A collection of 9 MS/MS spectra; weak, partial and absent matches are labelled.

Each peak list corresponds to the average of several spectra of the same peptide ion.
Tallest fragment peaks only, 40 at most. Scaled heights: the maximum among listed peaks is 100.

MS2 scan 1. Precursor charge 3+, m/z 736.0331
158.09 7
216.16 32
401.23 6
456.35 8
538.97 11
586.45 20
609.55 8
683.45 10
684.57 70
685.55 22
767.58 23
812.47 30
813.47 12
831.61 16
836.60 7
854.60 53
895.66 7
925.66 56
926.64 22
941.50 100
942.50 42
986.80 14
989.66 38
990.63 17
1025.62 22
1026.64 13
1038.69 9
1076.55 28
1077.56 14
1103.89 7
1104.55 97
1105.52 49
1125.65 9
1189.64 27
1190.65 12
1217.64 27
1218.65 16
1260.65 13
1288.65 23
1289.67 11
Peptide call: YRESFEEYIASM(ox)VLPSLR
P(correct): 0.90
Fragment annotation:
| m/z | ion |
|---|---|
| 941.50 | b7 |
| 1104.55 | b8 |
| 684.57 | y6 |
| 1105.52 | b8 iso1 |
| 942.50 | b7 iso1 |
| 989.66 | y9 |
| 812.47 | b6 |
| 1076.55 | a8 |
| 1217.64 | b9 |
| 1288.65 | b10 |
| 685.55 | y6 iso1 |
| 990.63 | y9 iso1 |
| 831.61 | y7 |
| 1218.65 | b9 iso1 |
| 813.47 | b6 iso1 |
| 1289.67 | b10 iso1 |
| 683.45 | b5 |
| 609.55 | b9^2+ |
| 158.09 | y1-17 |

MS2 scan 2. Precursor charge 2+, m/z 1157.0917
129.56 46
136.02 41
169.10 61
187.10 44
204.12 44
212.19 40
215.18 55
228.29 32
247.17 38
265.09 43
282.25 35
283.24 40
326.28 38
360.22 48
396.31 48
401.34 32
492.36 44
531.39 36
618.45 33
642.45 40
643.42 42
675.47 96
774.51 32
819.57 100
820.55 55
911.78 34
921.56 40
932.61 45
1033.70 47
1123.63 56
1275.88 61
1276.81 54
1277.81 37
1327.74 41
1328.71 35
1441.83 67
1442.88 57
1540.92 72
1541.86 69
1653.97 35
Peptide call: YTINPAIVNGFSDFVGSVEVGK
P(correct): 0.99
Fragment annotation:
| m/z | ion |
|---|---|
| 675.47 | y7 |
| 1540.92 | y15 |
| 1541.86 | y15 iso1 |
| 1441.83 | y14 |
| 1442.88 | y14 iso1 |
| 1123.63 | y11 |
| 360.22 | b3-18 |
| 204.12 | y2 |
| 492.36 | b4 |
| 265.09 | b2 |
| 643.42 | b6-17 |
| 1327.74 | y13 |
| 921.56 | y9 |
| 642.45 | b6-18 |
| 247.17 | b2-18 |
| 531.39 | y5 |
| 1653.97 | y16 |
| 1328.71 | y13 iso1 |
| 911.78 | y18^2+ |
| 618.45 | y6 |
| 774.51 | y8 |

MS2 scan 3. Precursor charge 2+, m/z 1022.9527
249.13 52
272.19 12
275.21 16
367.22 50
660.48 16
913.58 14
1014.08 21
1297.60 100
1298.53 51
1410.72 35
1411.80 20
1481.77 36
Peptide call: YLSEAALGDANDDDDLYGK
P(correct): 0.60
Fragment annotation:
| m/z | ion |
|---|---|
| 1297.60 | y12 |
| 249.13 | a2 |
| 1298.53 | y12 iso1 |
| 367.22 | y3 |
| 1481.77 | y14 |
| 1410.72 | y13 |
| 1014.08 | precursor-18^2+ |
| 1411.80 | y13 iso1 |

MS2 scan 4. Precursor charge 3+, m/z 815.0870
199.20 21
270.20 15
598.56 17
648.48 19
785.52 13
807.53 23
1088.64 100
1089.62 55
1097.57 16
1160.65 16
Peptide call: WTVQQAAELSVAAPTIEASLDSR
P(correct): 0.60
Fragment annotation:
| m/z | ion |
|---|---|
| 1088.64 | y10 |
| 1089.62 | y10 iso1 |
| 648.48 | y6 |
| 598.56 | b11-18^2+ |
| 1097.57 | b10-17 |
| 270.20 | b2-18 |
| 785.52 | b7 |

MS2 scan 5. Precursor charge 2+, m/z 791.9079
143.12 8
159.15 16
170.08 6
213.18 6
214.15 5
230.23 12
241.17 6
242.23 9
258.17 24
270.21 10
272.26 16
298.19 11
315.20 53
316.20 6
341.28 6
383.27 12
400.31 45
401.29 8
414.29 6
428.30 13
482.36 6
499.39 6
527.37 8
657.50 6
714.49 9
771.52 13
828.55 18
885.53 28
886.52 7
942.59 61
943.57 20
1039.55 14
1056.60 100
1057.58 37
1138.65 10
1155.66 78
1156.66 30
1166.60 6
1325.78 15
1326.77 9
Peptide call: WAGIVNGGGGGGSIGAPR
P(correct): 0.99
Fragment annotation:
| m/z | ion |
|---|---|
| 1056.60 | y13 |
| 1155.66 | y14 |
| 942.59 | y12 |
| 315.20 | b3 |
| 400.31 | y4 |
| 1057.58 | y13 iso1 |
| 1156.66 | y14 iso1 |
| 885.53 | y11 |
| 258.17 | b2 |
| 943.57 | y12 iso1 |
| 828.55 | y10 |
| 272.26 | y2 |
| 1325.78 | y16 |
| 1039.55 | y13-17 |
| 771.52 | y9 |
| 428.30 | b4 |
| 383.27 | y4-17 |
| 230.23 | a2 |
| 298.19 | b3-17 |
| 1138.65 | y14-17 |
| 1326.77 | y16 iso1 |
| 714.49 | y8 |
| 527.37 | b5 |
| 401.29 | y4 iso1 |
| 886.52 | y11 iso1 |
| 241.17 | b2-17 |
| 1166.60 | b14-17 |
| 499.39 | a5 |
| 657.50 | y7 |

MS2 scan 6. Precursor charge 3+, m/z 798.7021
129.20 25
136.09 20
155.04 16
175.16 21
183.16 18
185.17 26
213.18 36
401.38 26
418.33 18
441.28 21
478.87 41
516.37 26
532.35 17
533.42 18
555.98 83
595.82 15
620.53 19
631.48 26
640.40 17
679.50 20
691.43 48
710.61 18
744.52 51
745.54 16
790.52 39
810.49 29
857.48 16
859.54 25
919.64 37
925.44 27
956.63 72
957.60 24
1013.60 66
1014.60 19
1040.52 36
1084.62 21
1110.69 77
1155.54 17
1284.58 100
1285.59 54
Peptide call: VRFEFMDDEDPGPDLDDLLR
P(correct): 0.99
Fragment annotation:
| m/z | ion |
|---|---|
| 1284.58 | b10 |
| 555.98 | y10^2+ |
| 1110.69 | y10 or b19^2+ |
| 956.63 | y8 |
| 1013.60 | y9 |
| 1285.59 | b10 iso1 |
| 744.52 | y6 |
| 691.43 | b11^2+ |
| 478.87 | y8^2+ |
| 1040.52 | b8 |
| 810.49 | b6 |
| 925.44 | b7 |
| 631.48 | y5 |
| 401.38 | y3 |
| 516.37 | y4 |
| 859.54 | y7 |
| 957.60 | y8 iso1 |
| 175.16 | y1 |
| 679.50 | b5 |
| 1014.60 | y9 iso1 |
| 532.35 | b4 |
| 745.54 | y6 iso1 |

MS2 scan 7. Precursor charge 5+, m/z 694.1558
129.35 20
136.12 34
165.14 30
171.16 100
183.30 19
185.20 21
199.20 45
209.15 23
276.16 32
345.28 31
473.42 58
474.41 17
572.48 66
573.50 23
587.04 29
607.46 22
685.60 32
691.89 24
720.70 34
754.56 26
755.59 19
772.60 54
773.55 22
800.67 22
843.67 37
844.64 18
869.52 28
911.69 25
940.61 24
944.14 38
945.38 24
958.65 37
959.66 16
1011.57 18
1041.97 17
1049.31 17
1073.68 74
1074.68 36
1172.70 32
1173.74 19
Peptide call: VVFQSTFYHM(ox)KPDGTLC(cam)GPLVDDASLVGLRK
P(correct): 0.90
Fragment annotation:
| m/z | ion |
|---|---|
| 171.16 | a2 |
| 1073.68 | y10 |
| 572.48 | y5 |
| 473.42 | y4 |
| 772.60 | y7 |
| 199.20 | b2 |
| 843.67 | y8 |
| 958.65 | y9 |
| 1074.68 | y10 iso1 |
| 136.12 | Imm-Y |
| 720.70 | y14^2+ |
| 685.60 | y6 |
| 1172.70 | y11 |
| 587.04 | y11^2+ |
| 754.56 | y7-18 |
| 940.61 | y9-18 |
| 691.89 | y13^2+ |
| 573.50 | y5 iso1 |
| 773.55 | y7 iso1 |
| 800.67 | y15^2+ |
| 1173.74 | y11 iso1 |
| 844.64 | y8 iso1 |
| 959.66 | y9 iso1 |

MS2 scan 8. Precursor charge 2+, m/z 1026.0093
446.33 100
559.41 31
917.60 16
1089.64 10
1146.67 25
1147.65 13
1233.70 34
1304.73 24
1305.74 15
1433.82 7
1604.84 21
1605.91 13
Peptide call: YIAVGNEASGGDTGSILPAMK
P(correct): 0.90
Fragment annotation:
| m/z | ion |
|---|---|
| 446.33 | y4 |
| 1233.70 | y13 |
| 559.41 | y5 |
| 1146.67 | y12 |
| 1304.73 | y14 |
| 1604.84 | y17 |
| 917.60 | y9 |
| 1305.74 | y14 iso1 |
| 1147.65 | y12 iso1 |
| 1089.64 | y11 |
| 1433.82 | y15 |

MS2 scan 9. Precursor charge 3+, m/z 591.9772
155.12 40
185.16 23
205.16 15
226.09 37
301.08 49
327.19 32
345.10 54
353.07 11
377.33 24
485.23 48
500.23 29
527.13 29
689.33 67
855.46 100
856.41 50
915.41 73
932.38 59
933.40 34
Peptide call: VVKDEVTAQDLWWGK
P(correct): 0.60
Fragment annotation:
| m/z | ion |
|---|---|
| 689.33 | y5 |
| 932.38 | y7 |
| 345.10 | y5^2+ |
| 933.40 | y7 iso1 |
| 327.19 | b3 |
| 377.33 | b7-18^2+ |

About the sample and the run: The material is from Zea mays. For these spectra the fragmentation method was HCD. Fragment masses are of low resolution, good to about 0.5 m/z.